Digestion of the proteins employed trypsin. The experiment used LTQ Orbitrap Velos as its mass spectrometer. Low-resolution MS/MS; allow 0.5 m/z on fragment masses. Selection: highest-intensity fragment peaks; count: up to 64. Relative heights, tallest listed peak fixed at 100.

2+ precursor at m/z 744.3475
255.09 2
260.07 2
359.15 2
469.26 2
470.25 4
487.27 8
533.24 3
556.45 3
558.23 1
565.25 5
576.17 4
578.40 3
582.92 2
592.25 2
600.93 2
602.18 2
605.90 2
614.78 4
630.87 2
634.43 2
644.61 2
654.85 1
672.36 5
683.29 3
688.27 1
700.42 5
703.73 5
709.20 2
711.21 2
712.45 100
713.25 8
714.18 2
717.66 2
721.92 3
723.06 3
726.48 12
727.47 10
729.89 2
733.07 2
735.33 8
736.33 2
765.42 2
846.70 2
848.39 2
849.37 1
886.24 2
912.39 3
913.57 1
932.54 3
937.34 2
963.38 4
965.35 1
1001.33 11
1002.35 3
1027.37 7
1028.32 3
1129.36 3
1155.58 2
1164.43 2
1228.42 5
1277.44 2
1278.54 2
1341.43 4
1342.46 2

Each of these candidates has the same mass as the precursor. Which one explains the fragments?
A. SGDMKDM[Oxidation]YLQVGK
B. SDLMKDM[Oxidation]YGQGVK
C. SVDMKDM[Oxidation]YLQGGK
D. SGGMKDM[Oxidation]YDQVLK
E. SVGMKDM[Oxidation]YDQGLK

D (SGGMKDM[Oxidation]YDQVLK).

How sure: very high, 99%
Fragment matches:
- y(3), 359.15
- y(4), 487.27
- y(6), 765.42
- y(7), 912.39
- y(8), 1027.37
- y(9), 1155.58
- y(9)²⁺, 578.40
- y(11)²⁺, 672.36
- b(6), 576.17
- b(8), 886.24
- b(9), 1001.33
- b(10), 1129.36
- b(11), 1228.42
- b(12), 1341.43
- y(4)-NH3, 470.25
- precursor-H2O²⁺, 735.33
- y(7) 13C, 913.57
- b(9) 13C, 1002.35
- y(8) 13C, 1028.32
- b(12) 13C, 1342.46